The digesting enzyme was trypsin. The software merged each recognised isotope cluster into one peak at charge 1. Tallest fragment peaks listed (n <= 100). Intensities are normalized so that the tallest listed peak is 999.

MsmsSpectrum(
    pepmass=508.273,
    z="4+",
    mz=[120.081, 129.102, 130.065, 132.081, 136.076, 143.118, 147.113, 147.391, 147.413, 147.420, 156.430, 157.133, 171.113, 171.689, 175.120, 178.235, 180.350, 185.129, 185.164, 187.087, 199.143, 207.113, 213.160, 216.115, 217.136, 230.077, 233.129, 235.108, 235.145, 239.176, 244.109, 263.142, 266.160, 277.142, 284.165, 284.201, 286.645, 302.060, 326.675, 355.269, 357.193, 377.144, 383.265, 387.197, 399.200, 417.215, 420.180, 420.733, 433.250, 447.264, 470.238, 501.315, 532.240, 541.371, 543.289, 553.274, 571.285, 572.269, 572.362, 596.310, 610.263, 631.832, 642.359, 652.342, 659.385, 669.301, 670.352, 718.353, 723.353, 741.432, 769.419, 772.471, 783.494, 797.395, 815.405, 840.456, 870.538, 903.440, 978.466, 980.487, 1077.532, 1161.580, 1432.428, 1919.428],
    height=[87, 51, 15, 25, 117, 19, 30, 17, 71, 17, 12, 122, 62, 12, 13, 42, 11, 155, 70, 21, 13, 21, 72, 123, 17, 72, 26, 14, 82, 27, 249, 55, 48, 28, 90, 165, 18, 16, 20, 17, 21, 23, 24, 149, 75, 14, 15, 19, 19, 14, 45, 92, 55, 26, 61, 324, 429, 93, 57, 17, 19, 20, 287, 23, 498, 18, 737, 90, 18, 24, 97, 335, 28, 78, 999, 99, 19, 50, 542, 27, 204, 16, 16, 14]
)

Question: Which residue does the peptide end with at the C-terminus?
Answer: Lysine (K)

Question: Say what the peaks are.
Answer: Imm-F 120.081; y1-H2O 129.102; Imm-Y 136.076; int. VA-CO 143.118; y1 147.113; int. AI-CO 157.133; int. VA 171.113; int. AI 185.129; int. IV-CO 185.164; int. VV 199.143; int. IV 213.160; y2-H2O 266.160; b5-H2O(2+) 277.142; b6-H2O(2+) 326.675; int. VVAI 383.265; b3 387.197; y3 399.200; int. PFTA 417.215; b8(2+) 420.733; int. AIVY 447.264; y4 470.238; int. PFTAD 532.240; a5 543.289; b5-H2O 553.274; b5 571.285; a6 642.359; b6-H2O 652.342; int. PFTADH 669.301; b6 670.352; y6 718.353; b7 769.419; y7-H2O 797.395; y7 815.405; b8 840.456; y8 978.466; y9 1077.532

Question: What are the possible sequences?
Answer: RTEPSVVAIVYPFTADHK
Reliability: 98%

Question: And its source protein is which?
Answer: ATP-citrate synthase (LOC113505697, A0A7E5WTZ2, Trichoplusia ni), residues 510 to 527.

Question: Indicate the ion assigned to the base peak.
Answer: The annotation at m/z 815.405 is y7, which stands for the last 7 residues (PFTADHK), charge 1+.

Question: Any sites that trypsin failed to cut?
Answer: 1 in total, after R1.

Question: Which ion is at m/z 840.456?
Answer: At m/z 840.456 the ion is b8, which denotes the first 8 residues (RTEPSVVA), charge 1+.